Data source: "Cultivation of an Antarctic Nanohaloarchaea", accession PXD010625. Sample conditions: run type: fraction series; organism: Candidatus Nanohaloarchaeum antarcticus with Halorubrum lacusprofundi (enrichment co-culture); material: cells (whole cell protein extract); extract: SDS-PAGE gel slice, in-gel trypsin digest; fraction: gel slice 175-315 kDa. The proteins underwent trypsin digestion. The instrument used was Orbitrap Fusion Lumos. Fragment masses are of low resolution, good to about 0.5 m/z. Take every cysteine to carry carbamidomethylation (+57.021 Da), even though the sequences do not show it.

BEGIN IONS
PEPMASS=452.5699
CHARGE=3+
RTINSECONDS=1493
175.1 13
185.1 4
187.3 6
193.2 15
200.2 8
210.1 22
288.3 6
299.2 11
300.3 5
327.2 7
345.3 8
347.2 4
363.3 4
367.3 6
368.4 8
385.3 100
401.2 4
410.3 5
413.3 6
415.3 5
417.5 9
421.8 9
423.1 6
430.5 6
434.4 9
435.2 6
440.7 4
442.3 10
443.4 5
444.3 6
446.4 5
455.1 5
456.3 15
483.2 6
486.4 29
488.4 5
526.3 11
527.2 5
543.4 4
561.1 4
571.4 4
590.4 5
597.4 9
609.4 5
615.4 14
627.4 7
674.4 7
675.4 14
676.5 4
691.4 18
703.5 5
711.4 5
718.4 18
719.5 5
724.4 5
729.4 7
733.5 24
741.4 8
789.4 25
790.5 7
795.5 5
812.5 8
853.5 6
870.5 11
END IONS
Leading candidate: AKYYTNETPLR
ID confidence: high
Formula: C61H94N16O19
Monoisotopic mass: 1354.6881 Da
Mass error: -0.2 ppm
Intensity explained: 44%
Bonds covered: 9 of 10
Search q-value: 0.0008
Observed mass: 1354.688 Da
Residues whose order the peaks leave open: A1-K2
Fragment ions:
175.1  y1+
193.2  y3++
200.2  b2+
288.3  y2+
299.2  y5-H2O++
345.3  b3-H2O+
363.3  b3+
367.3  y3-H2O+
385.3  y3+
486.4  y4+
526.3  b4+
527.2  b4+ 13C
597.4  y5-H2O+
609.4  b5-H2O+
615.4  y5+
627.4  b5+
729.4  y6+
741.4  b6+
870.5  b7+